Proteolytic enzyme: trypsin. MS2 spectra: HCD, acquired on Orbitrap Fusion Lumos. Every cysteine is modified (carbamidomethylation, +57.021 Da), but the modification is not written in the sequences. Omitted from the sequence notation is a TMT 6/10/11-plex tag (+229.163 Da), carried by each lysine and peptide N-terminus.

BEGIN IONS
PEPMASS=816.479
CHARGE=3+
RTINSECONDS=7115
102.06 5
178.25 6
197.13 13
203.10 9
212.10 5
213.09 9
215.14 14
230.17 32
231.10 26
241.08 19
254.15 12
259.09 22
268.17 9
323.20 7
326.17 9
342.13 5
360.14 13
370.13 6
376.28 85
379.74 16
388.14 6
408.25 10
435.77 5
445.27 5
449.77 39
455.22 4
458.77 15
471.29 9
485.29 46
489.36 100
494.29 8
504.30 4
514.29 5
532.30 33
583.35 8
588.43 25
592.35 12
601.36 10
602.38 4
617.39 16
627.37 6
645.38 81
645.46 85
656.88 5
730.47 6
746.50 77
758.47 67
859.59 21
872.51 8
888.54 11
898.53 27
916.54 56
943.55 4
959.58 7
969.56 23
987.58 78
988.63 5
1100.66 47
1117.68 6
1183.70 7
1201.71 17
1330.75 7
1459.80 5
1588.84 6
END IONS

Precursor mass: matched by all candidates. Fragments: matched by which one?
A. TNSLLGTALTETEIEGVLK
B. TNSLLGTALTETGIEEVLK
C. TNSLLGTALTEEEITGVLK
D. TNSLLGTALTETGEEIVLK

C, peptide TNSLLGTALTEEEITGVLK. The matched b and y ions number 14 for A, 14 for B, 19 for C and 14 for D.

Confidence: 0.99
Fragment matches:
mz,ion
102.06,Imm-E
197.13,LT-H2O internal
203.10,TE-CO internal
213.09,TE-H2O internal
215.14,LT internal
230.17,whole tag
231.10,TE internal
241.08,EE-H2O internal
259.09,EE internal
342.13,TEE-H2O internal
360.14,TEE internal
370.13,EEE-H2O internal
376.28,y1
388.14,EEE internal
445.27,b2
489.36,y2
504.30,a3
514.29,b3-H2O
532.30,b3
588.43,y3
617.39,a4
627.37,b4-H2O
645.38,b4
645.46,y4
730.47,a5
746.50,y5
758.47,b5
859.59,y6
888.54,a7
898.53,b7-H2O
916.54,b7
959.58,a8
969.56,b8-H2O
987.58,b8
988.63,y7
1100.66,b9
1117.68,y8
1183.70,b10-H2O
1201.71,b10
1330.75,b11
1459.80,b12
1588.84,b13